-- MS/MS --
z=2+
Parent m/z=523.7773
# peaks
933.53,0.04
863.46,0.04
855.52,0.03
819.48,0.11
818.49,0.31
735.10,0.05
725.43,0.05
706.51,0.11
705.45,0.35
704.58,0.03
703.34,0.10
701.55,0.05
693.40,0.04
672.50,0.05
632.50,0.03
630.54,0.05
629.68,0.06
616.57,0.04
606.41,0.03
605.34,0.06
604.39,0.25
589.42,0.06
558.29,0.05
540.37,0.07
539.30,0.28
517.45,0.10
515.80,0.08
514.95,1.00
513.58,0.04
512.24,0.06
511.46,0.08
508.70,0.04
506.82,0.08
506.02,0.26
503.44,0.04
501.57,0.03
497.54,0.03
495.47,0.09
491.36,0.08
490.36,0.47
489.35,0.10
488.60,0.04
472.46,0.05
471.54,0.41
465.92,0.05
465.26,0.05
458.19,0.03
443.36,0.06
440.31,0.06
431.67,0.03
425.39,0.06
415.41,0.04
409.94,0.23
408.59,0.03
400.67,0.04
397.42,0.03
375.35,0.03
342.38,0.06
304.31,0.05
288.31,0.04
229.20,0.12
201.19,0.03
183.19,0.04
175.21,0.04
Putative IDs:
1. LDLTDNSLR (almost certain, 99%)
Calculated monoisotopic mass: 1045.5404 Da | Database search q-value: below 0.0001 | Order taken from the database: none
Fragment matches: 175.21 y1, 201.19 a2, 229.20 b2, 288.31 y2, 342.38 b3, 375.35 y3, 409.94 y7++, 425.39 b4-H2O, 443.36 b4, 489.35 y4, 514.95 prec-H2O++, 558.29 b5, 604.39 y5, 605.34 y5 M+1, 672.50 b6, 705.45 y6, 706.51 y6 M+1, 818.49 y7, 819.48 y7 M+1, 855.52 b8-NH3, 933.53 y8

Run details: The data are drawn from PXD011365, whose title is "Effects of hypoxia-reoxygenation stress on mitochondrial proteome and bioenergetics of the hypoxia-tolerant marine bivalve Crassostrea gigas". Sample origin: Magallana gigas. Sample details: material: gill mitochondria; extract: phosphoprotein-enriched mitochondrial proteins. Proteins were subjected to digestion with trypsin. Fragments were measured at unit resolution, so match them within 0.5 m/z.